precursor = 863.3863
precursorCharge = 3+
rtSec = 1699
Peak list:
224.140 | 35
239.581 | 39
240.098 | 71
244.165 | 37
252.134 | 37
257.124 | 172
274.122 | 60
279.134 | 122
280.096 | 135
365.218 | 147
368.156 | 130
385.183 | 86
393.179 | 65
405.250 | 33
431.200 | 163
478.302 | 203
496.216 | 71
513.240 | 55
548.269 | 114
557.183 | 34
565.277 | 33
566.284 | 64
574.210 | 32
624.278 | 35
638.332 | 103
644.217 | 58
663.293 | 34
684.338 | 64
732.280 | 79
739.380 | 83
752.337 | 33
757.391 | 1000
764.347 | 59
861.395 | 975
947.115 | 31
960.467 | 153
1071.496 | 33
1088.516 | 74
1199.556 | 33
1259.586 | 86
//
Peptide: QSDQDSAQQQQQQQVPTDGSGAEK (0.90)
PTMs: none; Calculated monoisotopic mass: 2587.1382 Da; Precursor error: -0.5 ppm; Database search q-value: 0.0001; Neutral mass: 2587.137 Da; Residues the ladder does not order: Q1-D5, S6-A7, G19-K24
Peak identities:
  861.40 y9
  431.20 y9^2
  960.47 y10
  548.27 y6
  385.18 internal QQQ
  732.28 b7
  1088.52 y11
  764.35 y8
  644.22 b6-NH3
  513.24 internal QQQQ
  557.18 b5-NH3
  663.29 y7
  1199.56 y12-NH3
  1071.50 y11-NH3
  574.21 b5

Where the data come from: Sample species: Giardia lamblia ATCC 50803. Conditions of this sample: material: trophozoite cells; medium: TYI-S-33; strain: WB-C6; genotype: parental, metronidazole sensitive. Digested with trypsin. Spectra were acquired by HCD fragmentation; the instrument was Q Exactive Plus.